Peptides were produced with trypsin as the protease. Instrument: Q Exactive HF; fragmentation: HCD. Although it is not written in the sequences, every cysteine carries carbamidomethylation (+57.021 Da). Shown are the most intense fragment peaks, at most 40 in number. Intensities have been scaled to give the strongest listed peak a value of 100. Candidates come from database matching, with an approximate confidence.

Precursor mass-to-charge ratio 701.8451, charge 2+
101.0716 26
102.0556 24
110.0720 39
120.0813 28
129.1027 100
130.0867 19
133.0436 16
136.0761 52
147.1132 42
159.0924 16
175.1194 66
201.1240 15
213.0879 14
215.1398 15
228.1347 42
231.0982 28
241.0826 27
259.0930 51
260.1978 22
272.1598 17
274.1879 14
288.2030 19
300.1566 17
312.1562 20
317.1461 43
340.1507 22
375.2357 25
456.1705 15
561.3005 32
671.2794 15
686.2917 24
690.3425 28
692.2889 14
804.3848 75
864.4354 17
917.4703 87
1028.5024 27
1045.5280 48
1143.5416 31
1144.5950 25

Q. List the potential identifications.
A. EEVQLNEADSLR [0.99]

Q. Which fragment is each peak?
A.
  101.0716 Q immonium
  102.0556 a1
  175.1194 y1
  201.1240 int SL
  228.1347 int VQ
  231.0982 a2
  241.0826 b2-H2O
  259.0930 b2
  288.2030 y2
  340.1507 b3-H2O
  375.2357 y3
  561.3005 y5
  690.3425 y6
  804.3848 y7
  917.4703 y8
  1028.5024 y9-NH3
  1045.5280 y9
  1144.5950 y10

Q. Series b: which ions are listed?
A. b2.